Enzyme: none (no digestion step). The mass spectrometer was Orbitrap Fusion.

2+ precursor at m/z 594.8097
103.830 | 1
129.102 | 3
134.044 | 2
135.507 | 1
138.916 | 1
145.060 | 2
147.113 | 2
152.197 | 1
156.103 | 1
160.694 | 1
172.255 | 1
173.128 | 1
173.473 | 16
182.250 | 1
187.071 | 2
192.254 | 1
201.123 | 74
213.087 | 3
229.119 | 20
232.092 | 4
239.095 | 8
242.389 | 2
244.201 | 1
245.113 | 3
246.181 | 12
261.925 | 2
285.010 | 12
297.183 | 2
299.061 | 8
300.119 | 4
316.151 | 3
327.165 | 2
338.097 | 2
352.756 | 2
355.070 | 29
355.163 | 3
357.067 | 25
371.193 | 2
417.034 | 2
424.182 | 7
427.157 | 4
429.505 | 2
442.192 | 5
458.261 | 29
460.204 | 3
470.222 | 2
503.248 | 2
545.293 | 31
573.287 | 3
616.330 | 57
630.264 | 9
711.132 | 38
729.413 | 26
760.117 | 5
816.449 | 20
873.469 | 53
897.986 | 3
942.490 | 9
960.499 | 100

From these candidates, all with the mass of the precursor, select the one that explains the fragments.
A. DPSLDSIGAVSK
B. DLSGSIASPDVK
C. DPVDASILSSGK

DLSGSIASPDVK (B). Count the b and y ions that match: 3 for A, 13 for B and 2 for C.

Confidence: confident, 99%
Peak annotations:
y1+ 147.113
y2+ 246.181
y4+ 458.261
y5+ 545.293
y6+ 616.330
y7+ 729.413
y8+ 816.449
y9+ 873.469
y10+ 960.499
b2+ 229.119
b3+ 316.151
b5+ 460.204
b6+ 573.287
y1-H2O+ 129.102
y10-H2O+ 942.490
b4-H2O+ 355.163
b5-H2O+ 442.192
a2+ 201.123
internal SG 145.060
internal PD 213.087
internal SGS 232.092
internal SPD 300.119